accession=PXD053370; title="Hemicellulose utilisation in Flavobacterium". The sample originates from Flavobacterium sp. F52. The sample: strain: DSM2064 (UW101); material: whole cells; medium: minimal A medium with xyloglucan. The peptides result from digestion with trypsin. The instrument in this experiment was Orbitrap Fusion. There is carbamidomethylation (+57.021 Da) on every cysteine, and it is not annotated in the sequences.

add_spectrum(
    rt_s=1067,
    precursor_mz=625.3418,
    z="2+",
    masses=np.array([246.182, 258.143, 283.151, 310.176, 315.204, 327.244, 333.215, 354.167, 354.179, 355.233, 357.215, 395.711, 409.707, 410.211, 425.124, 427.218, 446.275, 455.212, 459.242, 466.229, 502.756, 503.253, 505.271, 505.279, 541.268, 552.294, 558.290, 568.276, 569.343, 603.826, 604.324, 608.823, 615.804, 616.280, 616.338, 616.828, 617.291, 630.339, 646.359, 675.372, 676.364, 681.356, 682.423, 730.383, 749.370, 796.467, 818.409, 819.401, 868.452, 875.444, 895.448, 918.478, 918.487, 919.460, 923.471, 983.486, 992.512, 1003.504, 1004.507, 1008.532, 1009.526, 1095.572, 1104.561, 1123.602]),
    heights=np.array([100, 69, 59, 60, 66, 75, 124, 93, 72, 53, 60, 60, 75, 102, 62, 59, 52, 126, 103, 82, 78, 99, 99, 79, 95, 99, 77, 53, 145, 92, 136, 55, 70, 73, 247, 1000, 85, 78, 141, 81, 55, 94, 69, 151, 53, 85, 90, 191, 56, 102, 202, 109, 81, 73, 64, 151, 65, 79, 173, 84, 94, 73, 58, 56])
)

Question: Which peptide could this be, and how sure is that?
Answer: (+26.02)-KSLGYATQEVK (confidence 85%)

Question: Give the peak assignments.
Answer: 246.182 [y(2)], 258.143 [SLG internal], 327.244 [a(3)], 355.233 [b(3)], 357.215 [y(3)-H2O], 502.756 [b(9)(2+)], 552.294 [b(10)(2+)], 558.290 [b(5)-NH3], 604.324 [y(5)], 616.338 [parent-H2O(2+)], 616.828 [parent-NH3(2+)], 646.359 [b(6)], 675.372 [y(6)], 730.383 [b(7)-NH3], 895.448 [y(8)], 1004.507 [b(9)], 1008.532 [y(9)], 1009.526 [y(9) iso1], 1095.572 [y(10)]